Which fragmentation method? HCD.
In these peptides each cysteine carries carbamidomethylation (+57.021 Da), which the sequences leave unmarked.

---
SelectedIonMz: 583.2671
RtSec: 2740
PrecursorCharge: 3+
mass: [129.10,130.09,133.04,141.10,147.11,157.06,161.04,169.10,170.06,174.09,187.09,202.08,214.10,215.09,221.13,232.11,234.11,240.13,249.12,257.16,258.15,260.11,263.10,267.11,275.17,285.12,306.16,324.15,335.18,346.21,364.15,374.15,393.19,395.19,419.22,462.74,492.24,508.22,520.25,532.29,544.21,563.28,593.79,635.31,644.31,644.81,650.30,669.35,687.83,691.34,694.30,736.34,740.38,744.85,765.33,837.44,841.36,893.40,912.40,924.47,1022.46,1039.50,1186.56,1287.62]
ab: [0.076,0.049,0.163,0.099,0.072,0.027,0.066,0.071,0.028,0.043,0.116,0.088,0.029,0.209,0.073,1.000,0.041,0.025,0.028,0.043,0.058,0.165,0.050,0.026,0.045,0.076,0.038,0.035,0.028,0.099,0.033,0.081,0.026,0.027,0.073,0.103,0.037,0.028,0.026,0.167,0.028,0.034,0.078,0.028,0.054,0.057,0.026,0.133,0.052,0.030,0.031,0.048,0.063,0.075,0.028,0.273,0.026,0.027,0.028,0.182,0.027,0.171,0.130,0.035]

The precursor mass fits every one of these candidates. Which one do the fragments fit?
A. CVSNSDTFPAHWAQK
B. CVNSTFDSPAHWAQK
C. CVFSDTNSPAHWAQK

Best fit: B

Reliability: almost certain
Ion assignments: 232.11: a2, 837.44: y7, 924.47: y8, 1039.50: y9, 532.29: y4, 260.11: b2, 133.04: a1, 669.35: y5, 1186.56: y10, 462.74: y8^2+, 346.21: y3, 141.10: int. PA-28, 202.08: int. NS, 374.15: b3, 593.79: y10^2+, 129.10: y1-18, 744.85: y13^2+, 419.22: y7^2+, 221.13: int. TF-28, 147.11: y1, 169.10: int. PA, 740.38: y6, 258.15: y2-17, 644.81: y11^2+ iso1, 644.31: y11^2+, 687.83: y12^2+, 263.10: int. FD, 130.09: y1-17, 736.34: y13-17^2+, 275.17: y2, 257.16: y2-18, 174.09: int. NS-28, 306.16: int. PAH, 492.24: int. PAHW, 324.15: int. HW, 1287.62: y11, 563.28: int. PAHWA, 364.15: int. TFD, 691.34: int. PAHWAQ, 249.12: int. TF, 335.18: y5^2+, 635.31: y11-18^2+, 544.21: b5-18, 1022.46: y9-17, 395.19: int. AHW, 393.19: int. SPAH, 520.25: y9^2+